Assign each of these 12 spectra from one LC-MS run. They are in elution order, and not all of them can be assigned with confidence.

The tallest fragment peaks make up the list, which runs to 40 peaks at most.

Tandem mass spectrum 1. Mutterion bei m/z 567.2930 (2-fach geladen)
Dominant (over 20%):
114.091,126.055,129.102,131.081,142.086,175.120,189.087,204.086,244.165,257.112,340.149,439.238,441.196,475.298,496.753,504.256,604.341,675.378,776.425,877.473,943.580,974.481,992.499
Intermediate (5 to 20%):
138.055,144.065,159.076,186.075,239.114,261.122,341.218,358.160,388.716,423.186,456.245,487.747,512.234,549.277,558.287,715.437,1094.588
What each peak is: 175.120: y1 +R, 475.298: y4 +ATK, 604.341: y5 +E, 675.378: y6 +A, 776.425: y7 +T, 388.716: y7++, 877.473: y8 +T, 439.238: y8++, 992.499: y9 +D, 496.753: y9++, 142.086: b1 +[Acetyl]-V, 257.112: b2 +D, 358.160: b3 +T, 974.481: y9-H2O, 487.747: y9-H2O++, 340.149: b3-H2O, 441.196: b4-H2O, 512.234: b5-H2O, 114.091: a1, 558.287: prec-H2O++
Proposed peptide: [Acetyl]-VDTTAEATKR
Match confidence: confident
Close rivals: none in contention
Observed mass: 1132.571 Da

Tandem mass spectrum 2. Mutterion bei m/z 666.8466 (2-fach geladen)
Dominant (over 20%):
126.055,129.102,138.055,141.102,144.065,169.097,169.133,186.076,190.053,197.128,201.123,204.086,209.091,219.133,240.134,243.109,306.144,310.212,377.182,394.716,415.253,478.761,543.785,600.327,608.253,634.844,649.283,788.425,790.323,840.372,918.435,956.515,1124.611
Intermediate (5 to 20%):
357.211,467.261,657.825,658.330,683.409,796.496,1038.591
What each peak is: none
Proposed peptide: none found
Observed mass: 1331.679 Da

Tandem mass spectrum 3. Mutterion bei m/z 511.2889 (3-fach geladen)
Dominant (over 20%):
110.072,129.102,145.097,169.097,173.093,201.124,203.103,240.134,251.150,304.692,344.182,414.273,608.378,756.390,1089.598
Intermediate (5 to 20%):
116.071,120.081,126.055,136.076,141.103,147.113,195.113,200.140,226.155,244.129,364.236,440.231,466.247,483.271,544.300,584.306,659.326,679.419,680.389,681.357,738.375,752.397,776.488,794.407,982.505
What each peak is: 147.113: y1 +K, 414.273: y4 +PAV, 608.378: y6 +PP, 304.692: y6++, 679.419: y7 +A, 1089.598: y11, 680.389: y14++ +AAK, 173.093: b2 +TA, 244.129: b3 +A, 756.390: b8, 129.102: y1-H2O, 738.375: b8-H2O, 145.097: a2
Proposed peptide: TAAAKPDTPAPPPAVK
Match confidence: confident
Close rivals: none in contention
Observed mass: 1530.845 Da

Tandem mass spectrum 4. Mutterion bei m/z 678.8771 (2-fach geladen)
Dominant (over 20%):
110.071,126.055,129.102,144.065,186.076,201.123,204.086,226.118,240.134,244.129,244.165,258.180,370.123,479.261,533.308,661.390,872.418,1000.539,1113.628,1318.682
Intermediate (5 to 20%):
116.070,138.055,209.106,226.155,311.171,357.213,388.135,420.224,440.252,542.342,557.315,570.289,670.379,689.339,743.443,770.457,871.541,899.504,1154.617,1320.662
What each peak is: 542.342: y5, 770.457: y7 +EV, 899.504: y8 +E, 1000.539: y9 +T, 1113.628: y10 +I, 557.315: y10++, 244.129: b2 +DK, 357.213: b3 +I, 226.118: b2-H2O, 440.252: b4-H2O, 240.134: AAP internal
Proposed peptide: DKITEEVKAAPR
Match confidence: probable
Close rivals: none in contention
Observed mass: 1355.740 Da

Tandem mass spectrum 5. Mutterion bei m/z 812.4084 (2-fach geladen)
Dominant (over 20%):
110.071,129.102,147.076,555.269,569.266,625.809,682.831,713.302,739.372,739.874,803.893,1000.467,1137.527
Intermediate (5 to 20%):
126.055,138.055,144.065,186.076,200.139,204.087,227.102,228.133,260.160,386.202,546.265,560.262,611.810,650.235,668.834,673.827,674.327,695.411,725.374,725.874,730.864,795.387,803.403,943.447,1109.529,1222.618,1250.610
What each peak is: 147.076: y1 +Q, 260.160: y2 +L, 943.447: b8, 1000.467: b9 +G, 1137.527: b10 +H, 569.266: b10++, 1250.610: b11 +L, 625.809: b11++, 682.831: b12++ +N, 739.372: b13++ +L, 560.262: b10-H2O++, 673.827: b12-H2O++, 730.864: b13-NH3++, 1109.529: a10, 1222.618: a11, 803.403: prec-H2O++, 803.893: prec-NH3++, 200.139: LN-CO internal, 228.133: LN internal, 110.071: imm H, 739.874: b13++ 13C
Proposed peptide: EEQLRASEGHLNLQ
Match confidence: probable
Close rivals: none in contention
Observed mass: 1622.802 Da

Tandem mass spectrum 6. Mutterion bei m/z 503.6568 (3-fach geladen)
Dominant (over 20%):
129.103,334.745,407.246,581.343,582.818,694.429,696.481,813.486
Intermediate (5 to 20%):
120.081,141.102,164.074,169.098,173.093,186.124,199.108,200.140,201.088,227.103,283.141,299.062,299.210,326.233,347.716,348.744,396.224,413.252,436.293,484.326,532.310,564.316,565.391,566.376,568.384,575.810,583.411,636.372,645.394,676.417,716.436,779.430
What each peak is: 532.310: y5, 645.394: y6 +L, 716.436: y7 +A, 813.486: y8 +P, 407.246: y8++, 200.140: b2 +KA, 299.210: b3 +V, 484.326: b5 +GK, 696.481: b7 +VI, 348.744: b7++, 141.102: b3-H2O++, 565.391: b6-H2O, 566.376: b6-NH3, 396.224: PALN internal, 413.252: LNGK internal, 581.343: PALNGK internal
Proposed peptide: KAVGKVIPALNGKLT
Match confidence: confident
Close rivals: none in contention
Observed mass: 1507.949 Da

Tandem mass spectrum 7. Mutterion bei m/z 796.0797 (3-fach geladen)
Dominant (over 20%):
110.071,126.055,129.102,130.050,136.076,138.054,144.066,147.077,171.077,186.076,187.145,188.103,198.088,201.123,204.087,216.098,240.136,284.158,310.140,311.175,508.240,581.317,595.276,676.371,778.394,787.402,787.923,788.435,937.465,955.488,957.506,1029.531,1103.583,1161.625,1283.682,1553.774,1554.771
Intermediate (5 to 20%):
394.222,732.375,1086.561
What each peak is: 147.077: y1 +Q, 310.140: y2 +Y, 508.240: y4 +PT, 595.276: y5 +S, 1103.583: y10, 1029.531: y20++, 216.098: b2 +NT, 1283.682: b13, 130.050: y1-NH3, 1086.561: y10-NH3, 198.088: b2-H2O, 311.175: b3-H2O, 188.103: a2, 201.123: IS internal, 110.071: imm H, 136.076: imm Y
Proposed peptide: NTISAALTTHTTAPKSPVSPTYQ
Match confidence: probable
Close rivals: none in contention
Observed mass: 2385.217 Da

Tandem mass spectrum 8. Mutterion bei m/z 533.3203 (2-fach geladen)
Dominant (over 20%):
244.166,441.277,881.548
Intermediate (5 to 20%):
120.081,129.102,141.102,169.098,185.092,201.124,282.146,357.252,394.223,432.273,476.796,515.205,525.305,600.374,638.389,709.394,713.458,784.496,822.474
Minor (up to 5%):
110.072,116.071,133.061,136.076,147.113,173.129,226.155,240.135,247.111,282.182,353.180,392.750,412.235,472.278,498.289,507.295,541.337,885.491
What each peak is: 147.113: y1 +K, 244.166: y2 +P, 357.252: y3 +L, 472.278: y4 +D, 600.374: y5 +K, 713.458: y6 +L, 784.496: y7 +A, 392.750: y7++, 881.548: y8 +P, 441.277: y8++, 476.796: y9++ +A, 185.092: b2 +[Acetyl]-AA, 282.146: b3 +P, 353.180: b4 +A, 709.394: b7 +LKD, 822.474: b8 +L, 129.102: y1-H2O, 226.155: y2-H2O, 432.273: y8-H2O++, 141.102: AP-CO internal, 169.098: AP internal, 240.135: APA internal, 282.182: PAL internal, 525.305: PALKD internal, 638.389: PALKDL internal
Proposed peptide: [Acetyl]-AAPALKDLPK
Match confidence: confident
Close rivals: none in contention
Observed mass: 1064.626 Da

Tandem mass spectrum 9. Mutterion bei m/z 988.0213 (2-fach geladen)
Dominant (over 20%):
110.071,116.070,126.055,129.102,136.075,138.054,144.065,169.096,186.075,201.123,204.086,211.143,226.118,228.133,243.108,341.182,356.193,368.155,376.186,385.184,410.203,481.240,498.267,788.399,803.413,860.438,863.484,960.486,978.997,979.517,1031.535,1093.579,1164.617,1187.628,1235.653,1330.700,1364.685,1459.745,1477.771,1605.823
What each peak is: 863.484: y8, 1093.579: y10 +TE, 1164.617: y11 +A, 1235.653: y12 +A, 1364.685: y13 +E, 1477.771: y14 +L, 1605.823: y16 +GA, 803.413: y16++, 860.438: y17++ +N, 498.267: b6, 1459.745: y14-H2O, 410.203: b5-NH3, 481.240: b6-NH3, 978.997: prec-H2O++, 979.517: prec-NH3++, 243.108: NGA internal, 356.193: AING internal
Proposed peptide: AAINGALEAATEKSKDLSSV
Match confidence: probable
Close rivals: none in contention
Observed mass: 1974.028 Da

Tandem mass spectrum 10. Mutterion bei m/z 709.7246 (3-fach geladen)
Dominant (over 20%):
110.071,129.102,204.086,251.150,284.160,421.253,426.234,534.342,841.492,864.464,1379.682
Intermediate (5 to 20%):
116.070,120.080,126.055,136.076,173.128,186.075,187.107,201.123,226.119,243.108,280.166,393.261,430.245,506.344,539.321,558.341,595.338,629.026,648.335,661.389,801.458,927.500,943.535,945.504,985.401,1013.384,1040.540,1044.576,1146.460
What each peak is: 187.107: y2 +PA, 284.160: y3 +P, 841.492: y8, 421.253: y8++, 629.026: y19+++, 243.108: b2 +QN, 430.245: PFGK internal, 558.341: PFGKK internal, 120.080: imm F
Proposed peptide: QNPPGPGLEPVTVPFGKKPPA
Match confidence: possible
Close rivals: none in contention
Observed mass: 2126.152 Da

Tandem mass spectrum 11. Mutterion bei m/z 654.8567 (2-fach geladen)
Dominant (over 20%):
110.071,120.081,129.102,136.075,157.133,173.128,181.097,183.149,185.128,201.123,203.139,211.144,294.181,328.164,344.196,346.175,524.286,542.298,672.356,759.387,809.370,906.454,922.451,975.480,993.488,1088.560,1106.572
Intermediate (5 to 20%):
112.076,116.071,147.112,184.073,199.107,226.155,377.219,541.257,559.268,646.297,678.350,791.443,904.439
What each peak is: 203.139: y2 +LA, 185.128: b2 +LA, 678.350: b6, 906.454: b8 +LD, 993.488: b9 +S, 1106.572: b10 +L, 975.480: b9-H2O, 1088.560: b10-H2O, 157.133: a2, 136.075: imm Y
Proposed peptide: LAYSKDLDSLLA
Match confidence: confident
Close rivals: none in contention
Observed mass: 1307.699 Da

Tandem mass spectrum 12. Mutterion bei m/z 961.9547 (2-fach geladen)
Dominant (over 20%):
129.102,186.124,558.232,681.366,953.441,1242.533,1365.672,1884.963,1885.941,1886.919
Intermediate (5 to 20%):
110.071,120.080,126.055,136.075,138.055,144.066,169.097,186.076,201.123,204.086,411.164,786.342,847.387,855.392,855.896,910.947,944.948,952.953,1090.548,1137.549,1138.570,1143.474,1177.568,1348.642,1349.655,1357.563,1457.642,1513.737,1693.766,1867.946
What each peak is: 411.164: y3 +FMN, 558.232: y4 +F, 786.342: y6 +VE, 1357.563: y11, 1137.549: b10, 1365.672: b12 +VE, 1348.642: b12-NH3, 952.953: prec-H2O++, 953.441: prec-NH3++, 120.080: imm F, 1349.655: b12-NH3 13C
Proposed peptide: PVNVREQQDAVEFFMN
Match confidence: possible
Close rivals: none in contention
Observed mass: 1921.895 Da

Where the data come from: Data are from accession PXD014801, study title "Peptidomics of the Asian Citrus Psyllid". The sample under study is from Diaphorina citri. No protease step here; the peptides were measured undigested. Instrument for these spectra: Orbitrap Fusion Lumos.